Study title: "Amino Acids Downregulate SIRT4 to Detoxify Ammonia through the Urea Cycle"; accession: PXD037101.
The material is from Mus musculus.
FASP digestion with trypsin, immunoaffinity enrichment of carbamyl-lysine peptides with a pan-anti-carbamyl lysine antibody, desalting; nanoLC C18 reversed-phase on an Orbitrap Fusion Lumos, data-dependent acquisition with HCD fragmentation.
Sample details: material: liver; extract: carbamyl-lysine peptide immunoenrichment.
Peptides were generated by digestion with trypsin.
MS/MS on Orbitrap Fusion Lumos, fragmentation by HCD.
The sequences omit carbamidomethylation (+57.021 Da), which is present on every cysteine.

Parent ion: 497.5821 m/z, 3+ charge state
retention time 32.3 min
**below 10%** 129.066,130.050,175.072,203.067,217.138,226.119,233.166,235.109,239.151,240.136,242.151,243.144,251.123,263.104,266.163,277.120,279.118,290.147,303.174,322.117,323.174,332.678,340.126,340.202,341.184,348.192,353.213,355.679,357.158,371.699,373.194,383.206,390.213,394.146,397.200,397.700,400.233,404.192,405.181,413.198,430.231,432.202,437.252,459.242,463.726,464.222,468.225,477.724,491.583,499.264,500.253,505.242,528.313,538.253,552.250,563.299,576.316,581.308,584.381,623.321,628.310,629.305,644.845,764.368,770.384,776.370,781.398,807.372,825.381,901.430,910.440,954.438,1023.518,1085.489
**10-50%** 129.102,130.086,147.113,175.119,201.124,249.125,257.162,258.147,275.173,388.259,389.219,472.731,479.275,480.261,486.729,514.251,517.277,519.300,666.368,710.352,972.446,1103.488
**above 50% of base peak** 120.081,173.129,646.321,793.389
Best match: DSHKLEDFMIQK [0.99]
Molecular formula: C65H103N17O21S
Monoisotopic mass: 1489.7235 Da
Share of listed intensity explained: 37%
Bonds covered: 11 of 11
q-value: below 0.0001
Measured neutral mass: 1489.724 Da
Order not fixed by the main ion series: none
Peak identities:
120.081: F immonium
129.102: y1-H2O
130.086: y1-NH3
147.113: y1
175.072: a2
203.067: b2
257.162: y2-H2O
258.147: y2-NH3
275.173: y2
322.117: b3-H2O
340.126: b3
355.679: b6++
373.194: internal-MIQ
388.259: y3
394.146: internal-DFM
404.192: b7-H2O++
413.198: b7++
430.231: y10+++
459.242: y11+++
468.225: b4
477.724: b8-H2O++
486.729: b8++
491.583: prec-H2O+++
519.300: y4
552.250: b9++
563.299: b5-H2O
576.316: y9++
581.308: b5
644.845: y10++
666.368: y5
710.352: b6
764.368: y6-NH3
781.398: y6
807.372: b7-H2O
825.381: b7
910.440: y7
954.438: b8-H2O
972.446: b8
1023.518: y8
1085.489: b9-H2O
1103.488: b9